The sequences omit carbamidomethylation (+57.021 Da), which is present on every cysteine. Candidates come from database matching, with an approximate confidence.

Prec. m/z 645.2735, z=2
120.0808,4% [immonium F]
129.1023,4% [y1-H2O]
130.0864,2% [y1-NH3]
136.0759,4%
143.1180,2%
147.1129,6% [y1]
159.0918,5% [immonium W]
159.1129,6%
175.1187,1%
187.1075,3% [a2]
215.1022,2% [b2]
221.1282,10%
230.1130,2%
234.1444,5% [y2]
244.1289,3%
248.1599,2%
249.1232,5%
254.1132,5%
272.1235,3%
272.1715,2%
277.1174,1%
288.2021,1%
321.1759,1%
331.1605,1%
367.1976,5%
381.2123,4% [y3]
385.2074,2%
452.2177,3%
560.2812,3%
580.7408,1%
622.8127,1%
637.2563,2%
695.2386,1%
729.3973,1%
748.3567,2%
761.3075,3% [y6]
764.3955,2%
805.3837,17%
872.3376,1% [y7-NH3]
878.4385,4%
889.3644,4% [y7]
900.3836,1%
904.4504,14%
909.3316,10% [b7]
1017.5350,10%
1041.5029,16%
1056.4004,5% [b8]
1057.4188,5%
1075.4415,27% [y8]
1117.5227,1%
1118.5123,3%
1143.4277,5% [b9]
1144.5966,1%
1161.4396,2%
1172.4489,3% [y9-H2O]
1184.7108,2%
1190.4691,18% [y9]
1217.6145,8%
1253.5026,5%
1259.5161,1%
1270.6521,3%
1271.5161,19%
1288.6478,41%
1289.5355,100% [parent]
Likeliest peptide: VDWQENDFSK + a sodium ion in place of a proton (+21.982 Da) (site open)
Confidence: 90%
From protein: Acetyl-CoA carboxylase 1 (ACACA, Q13085)
Organism: Homo sapiens
Neutral mass: 1288.532 Da

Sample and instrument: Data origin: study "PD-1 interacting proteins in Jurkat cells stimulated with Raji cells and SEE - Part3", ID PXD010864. Taxon: Homo sapiens. Sample details: strain: Jurkat T cells with Raji B cells; material: cell lysate; extract: Strep-Tactin affinity purification of PD-1 complexes. Proteins were subjected to digestion with trypsin. Measurements were performed with Orbitrap Fusion Lumos as the instrument. Peaks come from MaxQuant's processed lists, in which most multiply charged fragments are given as 1+.